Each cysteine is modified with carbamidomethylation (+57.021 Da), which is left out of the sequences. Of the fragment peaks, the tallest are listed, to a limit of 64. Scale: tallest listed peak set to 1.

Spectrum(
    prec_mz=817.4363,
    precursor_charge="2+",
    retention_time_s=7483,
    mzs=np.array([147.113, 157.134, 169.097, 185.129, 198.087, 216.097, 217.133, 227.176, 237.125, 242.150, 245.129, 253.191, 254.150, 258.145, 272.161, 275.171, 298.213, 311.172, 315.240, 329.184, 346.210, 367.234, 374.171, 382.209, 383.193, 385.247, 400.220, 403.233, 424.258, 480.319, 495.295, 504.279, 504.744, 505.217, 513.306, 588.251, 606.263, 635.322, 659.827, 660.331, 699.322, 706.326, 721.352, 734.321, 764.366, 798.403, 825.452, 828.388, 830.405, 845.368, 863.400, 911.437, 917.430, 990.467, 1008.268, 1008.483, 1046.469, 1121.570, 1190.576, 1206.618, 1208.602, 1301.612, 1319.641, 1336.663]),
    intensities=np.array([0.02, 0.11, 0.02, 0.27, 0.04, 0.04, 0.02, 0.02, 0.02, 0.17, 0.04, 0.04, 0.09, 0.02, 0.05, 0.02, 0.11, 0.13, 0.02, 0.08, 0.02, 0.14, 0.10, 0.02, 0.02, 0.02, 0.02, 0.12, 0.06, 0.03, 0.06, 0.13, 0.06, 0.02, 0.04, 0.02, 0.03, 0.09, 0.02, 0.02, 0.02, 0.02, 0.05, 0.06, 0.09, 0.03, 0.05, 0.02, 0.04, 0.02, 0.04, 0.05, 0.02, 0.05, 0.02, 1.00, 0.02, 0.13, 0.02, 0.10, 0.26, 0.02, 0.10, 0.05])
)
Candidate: ALLQSLPFEMTGAQK [almost certain]
Mods: none; Molecular formula: C73H120N18O22S; Monoisotopic mass: 1632.8545 Da; Precursor error: +2.2 ppm; Share of listed intensity explained: 74%; Bonds covered: 13 of 14; Precursor neutral mass: 1632.858 Da; Order taken from the database: A1-L2
Fragment matches: 1008.483 y9, 185.129 b2, 1208.602 y11, 242.150 internal LQ, 504.279 y5, 1121.570 y10, 403.233 y4, 157.134 a2, 298.213 b3, 374.171 y7-17^2, 1319.641 y12-17, 635.322 y6, 764.366 y7, 329.184 y3-17, 495.295 b5-18, 504.744 y9^2, 911.437 y8, 990.467 y9-18, 1336.663 y12, 198.087 internal QS-18, 245.129 internal PF, 216.097 internal QS, 513.306 b5, 606.263 internal PFEMT, 147.113 y1, 258.145 y2-17, 217.133 internal PF-28, 346.210 y3, 660.331 y12-18^2 isotope, 275.171 y2, 505.217 internal PFEM, 659.827 y12-18^2, 227.176 internal LL, 1190.576 y11-18

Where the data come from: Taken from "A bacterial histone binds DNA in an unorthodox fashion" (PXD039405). Conditions of this sample: organism: Bdellovibrio bacteriovorus; material: cells; extract: whole cell extract; method: Q Exactive, HCD, 120 min gradient. Digestion enzyme: trypsin. Spectra were acquired by HCD fragmentation.